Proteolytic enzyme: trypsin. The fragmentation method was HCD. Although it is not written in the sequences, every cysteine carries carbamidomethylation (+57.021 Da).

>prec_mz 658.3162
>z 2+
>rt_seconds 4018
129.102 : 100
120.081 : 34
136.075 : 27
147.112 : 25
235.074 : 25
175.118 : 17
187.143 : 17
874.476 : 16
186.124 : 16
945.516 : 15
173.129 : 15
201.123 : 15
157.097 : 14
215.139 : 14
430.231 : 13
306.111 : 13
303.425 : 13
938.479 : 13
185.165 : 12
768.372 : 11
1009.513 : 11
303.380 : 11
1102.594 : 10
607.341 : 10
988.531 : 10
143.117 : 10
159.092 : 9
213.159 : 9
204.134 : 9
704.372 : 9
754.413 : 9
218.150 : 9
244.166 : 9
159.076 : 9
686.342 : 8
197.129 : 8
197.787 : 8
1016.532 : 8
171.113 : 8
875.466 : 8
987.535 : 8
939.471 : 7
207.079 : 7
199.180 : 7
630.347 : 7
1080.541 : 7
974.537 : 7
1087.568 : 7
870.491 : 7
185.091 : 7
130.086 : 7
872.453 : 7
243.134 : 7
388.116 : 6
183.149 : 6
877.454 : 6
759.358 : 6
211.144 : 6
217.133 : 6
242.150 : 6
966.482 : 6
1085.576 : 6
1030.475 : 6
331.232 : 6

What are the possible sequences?
GVEEM[Oxidation]FFELAK (99%)

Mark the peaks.
- 129.10: a2+
- 120.08: imm(F)
- 147.11: y1+
- 201.12: y2-NH3+
- 157.10: b2+
- 607.34: y5+
- 754.41: y6+
- 218.15: y2+
- 130.09: y1-NH3+
- 331.23: y3+

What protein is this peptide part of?
Ras-related protein Rab-21 (Rab21, A0A2B4SR10), residues 158 to 168.

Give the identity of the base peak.
At m/z 129.102: a2+, corresponding to the first 2 residues (GV), charge 1+, minus CO.